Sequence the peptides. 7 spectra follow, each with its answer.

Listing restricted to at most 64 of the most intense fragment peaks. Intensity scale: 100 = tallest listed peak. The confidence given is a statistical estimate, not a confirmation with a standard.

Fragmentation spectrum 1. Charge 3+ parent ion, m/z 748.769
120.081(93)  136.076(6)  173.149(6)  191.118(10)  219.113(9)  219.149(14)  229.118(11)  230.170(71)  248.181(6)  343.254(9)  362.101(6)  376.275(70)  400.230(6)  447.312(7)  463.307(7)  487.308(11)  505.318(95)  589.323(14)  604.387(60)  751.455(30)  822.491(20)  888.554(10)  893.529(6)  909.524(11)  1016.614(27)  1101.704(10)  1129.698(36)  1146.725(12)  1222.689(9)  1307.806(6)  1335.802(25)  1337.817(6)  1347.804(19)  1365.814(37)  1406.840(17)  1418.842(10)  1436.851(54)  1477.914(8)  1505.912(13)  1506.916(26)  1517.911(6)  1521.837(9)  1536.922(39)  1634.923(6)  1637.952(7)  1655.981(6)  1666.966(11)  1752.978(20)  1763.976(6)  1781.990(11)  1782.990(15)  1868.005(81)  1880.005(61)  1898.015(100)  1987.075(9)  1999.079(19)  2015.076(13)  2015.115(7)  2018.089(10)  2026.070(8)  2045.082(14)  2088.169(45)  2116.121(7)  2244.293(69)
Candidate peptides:
1. [+229.1629]-LMDEFK[+229.1629]IGELFSK[+229.1629] [near certain]
Share of listed intensity explained: 29%; Cleavages seen: 8 of 12; Precursor neutral mass: 2243.285 Da; Order taken from the database: M2-D3, E4-K6, G8-E9
Assignments: y1 376.275, y2 463.307, y6 909.524, y10 1655.981, b1 343.254, b3 589.323, b6 1222.689, b9 1521.837, b10 1634.923, b11 1781.990, y10-H2O 1637.952, y11-H2O 1752.978, b11-H2O 1763.976, precursor 2244.293, Imm-F 120.081, intact tag 230.170, b11 13C 1782.990

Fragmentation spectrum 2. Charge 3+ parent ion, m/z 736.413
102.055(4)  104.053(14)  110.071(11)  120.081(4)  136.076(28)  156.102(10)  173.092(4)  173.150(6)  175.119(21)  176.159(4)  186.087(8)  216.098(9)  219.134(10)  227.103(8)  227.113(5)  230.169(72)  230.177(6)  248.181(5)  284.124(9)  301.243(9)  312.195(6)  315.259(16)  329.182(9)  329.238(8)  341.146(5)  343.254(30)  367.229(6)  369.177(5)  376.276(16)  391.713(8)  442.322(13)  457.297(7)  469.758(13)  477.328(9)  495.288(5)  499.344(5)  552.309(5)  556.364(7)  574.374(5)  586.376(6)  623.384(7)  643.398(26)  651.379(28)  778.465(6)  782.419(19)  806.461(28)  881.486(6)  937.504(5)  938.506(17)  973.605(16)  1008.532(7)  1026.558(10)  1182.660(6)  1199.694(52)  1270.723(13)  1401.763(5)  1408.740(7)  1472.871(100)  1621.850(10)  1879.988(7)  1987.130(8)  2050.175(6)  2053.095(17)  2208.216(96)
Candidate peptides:
1. [+229.1629]-VGTVGYMAPEVVK[+229.1629]NER [near certain]
Share of listed intensity explained: 36%; Cleavages seen: 8 of 15; Precursor neutral mass: 2206.217 Da; Order taken from the database: G2-V4, P9-E10, V11-E15
Assignments: y1 175.119, y6 973.605, y8 1199.694, y9 1270.723, y10 1401.763, y12 1621.850, b1 329.238, b4 586.376, b5 643.398, b6 806.461, b7 937.504, b8 1008.532, y8-NH3 1182.660, a1 301.243, a6 778.465, Imm-E 102.055, Imm-M 104.053, Imm-Y 136.076, intact tag 230.169

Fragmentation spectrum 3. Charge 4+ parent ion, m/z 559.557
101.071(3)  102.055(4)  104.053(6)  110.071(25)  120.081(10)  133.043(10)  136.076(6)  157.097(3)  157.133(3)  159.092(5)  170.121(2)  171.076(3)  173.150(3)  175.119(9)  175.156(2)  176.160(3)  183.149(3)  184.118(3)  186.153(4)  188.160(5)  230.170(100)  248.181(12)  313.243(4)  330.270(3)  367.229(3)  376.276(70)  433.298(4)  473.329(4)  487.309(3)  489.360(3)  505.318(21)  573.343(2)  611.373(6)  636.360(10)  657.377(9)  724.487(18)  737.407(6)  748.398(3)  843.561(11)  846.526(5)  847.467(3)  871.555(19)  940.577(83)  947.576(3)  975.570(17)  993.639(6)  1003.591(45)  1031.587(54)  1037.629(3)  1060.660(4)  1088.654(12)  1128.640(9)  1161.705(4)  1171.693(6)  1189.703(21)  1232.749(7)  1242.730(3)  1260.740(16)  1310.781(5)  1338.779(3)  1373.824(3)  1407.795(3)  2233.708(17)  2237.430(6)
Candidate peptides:
1. [+229.1629]-HK[+229.1629]FC[+57.0215]PPLC[+57.0215]TMEK[+229.1629] [near certain]
Share of listed intensity explained: 57%; Cleavages seen: 10 of 11; Precursor neutral mass: 2234.199 Da; Order taken from the database: P6-L7
Assignments: y1 376.276, y2 505.318, y3 636.360, y4 737.407, b1 367.229, b1²⁺ 184.118, b2 724.487, b3 871.555, b4 1031.587, b5 1128.640, b7 1338.779, y2-H2O 487.309, a3 843.561, a4 1003.591, a7 1310.781, Imm-E 102.055, Imm-M 104.053, Imm-H 110.071, Imm-F 120.081, Imm-C(cam) 133.043, intact tag 230.170

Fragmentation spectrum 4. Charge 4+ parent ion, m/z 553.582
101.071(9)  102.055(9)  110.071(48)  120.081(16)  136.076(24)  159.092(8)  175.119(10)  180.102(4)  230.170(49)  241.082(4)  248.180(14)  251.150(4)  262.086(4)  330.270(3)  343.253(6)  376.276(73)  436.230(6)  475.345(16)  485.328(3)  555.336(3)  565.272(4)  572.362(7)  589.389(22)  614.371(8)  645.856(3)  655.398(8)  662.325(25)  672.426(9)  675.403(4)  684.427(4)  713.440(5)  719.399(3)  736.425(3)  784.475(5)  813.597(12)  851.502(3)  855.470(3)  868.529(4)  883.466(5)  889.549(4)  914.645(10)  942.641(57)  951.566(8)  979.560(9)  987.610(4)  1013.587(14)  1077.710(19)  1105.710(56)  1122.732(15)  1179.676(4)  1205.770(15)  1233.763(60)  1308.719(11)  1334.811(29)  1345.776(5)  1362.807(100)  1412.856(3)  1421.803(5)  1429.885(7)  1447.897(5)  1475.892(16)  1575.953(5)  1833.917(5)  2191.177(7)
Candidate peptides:
1. [+229.1629]-LLK[+229.1629]EYQELM[+15.9949]NVK[+229.1629] [near certain]
Share of listed intensity explained: 67%; Cleavages seen: 10 of 11; Precursor neutral mass: 2210.299 Da; Order taken from the database: L2-K3
Assignments: y1 376.276, y2 475.345, y3 589.389, y4 736.425, b1 343.253, b3 813.597, b4 942.641, b5 1105.710, b6 1233.763, b7 1362.807, b8 1475.892, y3-NH3 572.362, y4-CH4SO 672.426, y4-NH3 719.399, b7-NH3 1345.776, a4 914.645, a5 1077.710, a6 1205.770, a7 1334.811, a8 1447.897, internal M[+15.9949]N 262.086, Imm-Q 101.071, Imm-E 102.055, Imm-Y 136.076, intact tag 230.170

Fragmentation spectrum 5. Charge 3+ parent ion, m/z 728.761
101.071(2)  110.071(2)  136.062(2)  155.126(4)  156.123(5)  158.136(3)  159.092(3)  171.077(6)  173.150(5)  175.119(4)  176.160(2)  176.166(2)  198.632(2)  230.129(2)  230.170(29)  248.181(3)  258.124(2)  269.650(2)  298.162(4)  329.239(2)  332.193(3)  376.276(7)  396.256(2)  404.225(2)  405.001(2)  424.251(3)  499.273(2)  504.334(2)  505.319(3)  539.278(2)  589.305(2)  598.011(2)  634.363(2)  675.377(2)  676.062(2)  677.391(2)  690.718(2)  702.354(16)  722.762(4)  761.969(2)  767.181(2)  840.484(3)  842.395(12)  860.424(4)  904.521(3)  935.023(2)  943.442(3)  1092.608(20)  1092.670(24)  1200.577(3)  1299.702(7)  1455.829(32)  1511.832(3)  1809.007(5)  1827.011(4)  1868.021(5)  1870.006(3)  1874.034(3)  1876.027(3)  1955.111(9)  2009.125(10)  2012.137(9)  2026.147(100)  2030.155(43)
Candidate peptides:
1. [+229.1629]-FNK[+229.1629]EDTK[+229.1629]EEK[+229.1629] [near certain]
Share of listed intensity explained: 22%; Cleavages seen: 5 of 9; Precursor neutral mass: 2183.261 Da; Order taken from the database: N2-D5, T6-K7
Assignments: y1 376.276, y2 505.319, y3 634.363, y5 1092.670, y9²⁺ 904.521, b5 1092.608, b8²⁺ 840.484, b9 1809.007, precursor-H2O³⁺ 722.762, intact tag 230.170

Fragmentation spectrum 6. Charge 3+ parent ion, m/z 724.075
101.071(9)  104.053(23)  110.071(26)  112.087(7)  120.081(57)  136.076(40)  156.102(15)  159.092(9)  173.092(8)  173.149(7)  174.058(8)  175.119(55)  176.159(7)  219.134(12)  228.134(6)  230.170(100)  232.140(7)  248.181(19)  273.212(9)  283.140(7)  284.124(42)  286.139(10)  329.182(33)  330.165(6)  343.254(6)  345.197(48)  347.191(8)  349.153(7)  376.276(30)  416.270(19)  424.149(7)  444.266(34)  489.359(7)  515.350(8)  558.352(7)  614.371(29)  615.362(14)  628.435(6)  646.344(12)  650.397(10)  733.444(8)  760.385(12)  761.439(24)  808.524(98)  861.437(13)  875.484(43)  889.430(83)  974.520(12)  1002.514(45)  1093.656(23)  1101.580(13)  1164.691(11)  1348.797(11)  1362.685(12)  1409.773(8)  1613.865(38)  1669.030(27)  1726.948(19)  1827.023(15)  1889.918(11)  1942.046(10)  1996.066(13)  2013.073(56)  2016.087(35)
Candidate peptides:
1. [+229.1629]-DVIGFNMAGLDYLK[+229.1629]R [near certain]
Share of listed intensity explained: 51%; Cleavages seen: 10 of 14; Precursor neutral mass: 2169.203 Da; Order taken from the database: G9-D11, Y12-K14
Assignments: y1 175.119, y4 808.524, y7 1093.656, y8 1164.691, y10 1409.773, y12 1613.865, y13 1726.948, b1 345.197, b2 444.266, b4 614.371, b5 761.439, b6 875.484, b11 1362.685, y2-NH3 515.350, y3-NH3 628.435, a2 416.270, a5 733.444, internal GLD 286.139, Imm-M 104.053, Imm-R-NH3 112.087, Imm-F 120.081, Imm-Y 136.076, intact tag 230.170

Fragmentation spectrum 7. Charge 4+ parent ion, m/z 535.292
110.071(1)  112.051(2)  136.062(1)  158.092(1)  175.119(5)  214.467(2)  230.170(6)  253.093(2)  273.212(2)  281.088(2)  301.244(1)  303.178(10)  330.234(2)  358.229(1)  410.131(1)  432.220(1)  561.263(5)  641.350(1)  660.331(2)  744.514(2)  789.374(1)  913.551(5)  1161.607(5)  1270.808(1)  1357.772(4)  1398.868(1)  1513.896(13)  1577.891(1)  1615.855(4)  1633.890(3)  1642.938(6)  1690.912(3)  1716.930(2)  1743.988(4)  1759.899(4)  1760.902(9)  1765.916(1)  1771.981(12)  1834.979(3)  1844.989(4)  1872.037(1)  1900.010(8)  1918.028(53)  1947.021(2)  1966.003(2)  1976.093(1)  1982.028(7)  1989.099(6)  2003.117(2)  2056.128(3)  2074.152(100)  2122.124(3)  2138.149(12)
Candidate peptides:
1. [+229.1629]-QM[+15.9949]K[+229.1629]DK[+229.1629]QDEEQR [very likely]
Share of listed intensity explained: 28%; Cleavages seen: 7 of 10; Precursor neutral mass: 2137.139 Da; Order taken from the database: K3-D4, K5-D7
Assignments: y1 175.119, y2 303.178, y3 432.220, y4 561.263, y7 1161.607, y9 1633.890, b1 358.229, b7 1577.891, y1-NH3 158.092, y10-CH4SO 1716.930, b4-CH4SO 913.551, b5-CH4SO 1270.808, b6-CH4SO 1398.868, b7-CH4SO 1513.896, b8-CH4SO 1642.938, b9-CH4SO 1771.981, b10-NH3 1947.021, a1 330.234, precursor 2138.149, intact tag 230.170

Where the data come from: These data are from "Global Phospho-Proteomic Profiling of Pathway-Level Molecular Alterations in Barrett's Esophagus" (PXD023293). Sample source (organism): Homo sapiens. Protein digestion was performed with trypsin. The data come from Q Exactive HF-X. Fragments with a clear isotope pattern were recalculated as singly charged ions.